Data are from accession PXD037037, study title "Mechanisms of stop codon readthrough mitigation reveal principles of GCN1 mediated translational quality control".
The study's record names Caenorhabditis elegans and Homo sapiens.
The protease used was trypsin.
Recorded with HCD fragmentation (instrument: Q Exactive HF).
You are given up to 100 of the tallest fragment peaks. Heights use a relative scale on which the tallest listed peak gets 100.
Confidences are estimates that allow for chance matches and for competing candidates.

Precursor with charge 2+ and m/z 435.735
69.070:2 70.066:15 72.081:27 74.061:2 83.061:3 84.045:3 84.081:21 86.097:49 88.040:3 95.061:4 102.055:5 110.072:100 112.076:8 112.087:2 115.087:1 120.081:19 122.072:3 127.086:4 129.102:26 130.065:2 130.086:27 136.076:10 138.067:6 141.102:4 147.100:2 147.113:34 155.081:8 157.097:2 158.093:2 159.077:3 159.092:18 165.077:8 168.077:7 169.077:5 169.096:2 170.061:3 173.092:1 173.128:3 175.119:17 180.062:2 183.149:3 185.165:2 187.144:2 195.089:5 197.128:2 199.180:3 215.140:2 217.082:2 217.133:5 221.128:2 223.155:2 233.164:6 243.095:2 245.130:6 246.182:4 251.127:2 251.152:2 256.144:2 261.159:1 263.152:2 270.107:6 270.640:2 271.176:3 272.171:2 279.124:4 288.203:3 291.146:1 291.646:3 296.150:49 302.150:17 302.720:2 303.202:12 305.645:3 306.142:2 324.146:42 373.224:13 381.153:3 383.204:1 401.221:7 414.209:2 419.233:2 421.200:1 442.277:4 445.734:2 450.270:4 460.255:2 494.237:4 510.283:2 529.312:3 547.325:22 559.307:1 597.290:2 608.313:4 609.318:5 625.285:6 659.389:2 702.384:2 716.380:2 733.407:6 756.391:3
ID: HWPFGVK, firm
Elemental formula: C44H59N11O8; Intensity explained: 62%; Bond coverage: 6 of 6; Precursor neutral mass: 869.455 Da
Marked peaks:
mz,ion
70.066,imm. P
72.081,imm. V
84.081,imm. K-NH3
110.072,imm. H
120.081,imm. F
129.102,y1-H2O
130.086,y1-NH3
147.113,y1
157.097,int. GV
159.092,imm. W
217.133,int. PF-CO
245.130,int. PF
246.182,y2
296.150,a2
302.150,int. PFG
303.202,y3
324.146,b2
401.221,int. PFGV
421.200,b3
450.270,y4
547.325,y5
597.290,a5
625.285,b5
716.380,y6-NH3
733.407,y6